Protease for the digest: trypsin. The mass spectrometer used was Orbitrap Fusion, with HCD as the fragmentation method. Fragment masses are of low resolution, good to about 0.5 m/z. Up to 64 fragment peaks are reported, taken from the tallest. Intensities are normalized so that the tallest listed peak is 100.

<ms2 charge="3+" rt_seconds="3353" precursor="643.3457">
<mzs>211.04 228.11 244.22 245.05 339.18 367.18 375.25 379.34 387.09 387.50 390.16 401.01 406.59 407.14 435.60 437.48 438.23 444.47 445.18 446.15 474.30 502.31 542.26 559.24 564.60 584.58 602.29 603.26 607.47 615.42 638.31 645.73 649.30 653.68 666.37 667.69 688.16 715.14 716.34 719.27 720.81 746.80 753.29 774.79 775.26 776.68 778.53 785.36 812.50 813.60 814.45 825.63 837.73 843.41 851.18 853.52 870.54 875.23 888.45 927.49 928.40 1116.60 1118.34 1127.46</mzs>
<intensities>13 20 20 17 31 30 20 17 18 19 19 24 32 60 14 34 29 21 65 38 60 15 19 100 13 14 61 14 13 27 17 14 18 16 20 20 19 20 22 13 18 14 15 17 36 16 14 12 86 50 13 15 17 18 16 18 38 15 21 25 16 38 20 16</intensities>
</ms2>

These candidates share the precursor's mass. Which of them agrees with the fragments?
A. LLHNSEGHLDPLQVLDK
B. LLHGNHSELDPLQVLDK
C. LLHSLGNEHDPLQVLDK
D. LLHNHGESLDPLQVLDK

Answer: D, LLHNHGESLDPLQVLDK. Ion matches (b and y): 13 for A, 14 for B, 12 for C and 17 for D.

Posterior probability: 99%
Assigned peaks:
| m/z | ion |
|---|---|
| 375.25 | y3 |
| 474.30 | y4 |
| 602.29 | y5 |
| 812.50 | y7 |
| 927.49 | y8 |
| 564.60 | y10^2+ |
| 615.42 | b5 |
| 888.45 | b8 |
| 445.18 | b8^2+ |
| 1116.60 | b10 |
| 559.24 | b10^2+ |
| 607.47 | b11^2+ |
| 603.26 | y5 M+1 |
| 813.60 | y7 M+1 |
| 928.40 | y8 M+1 |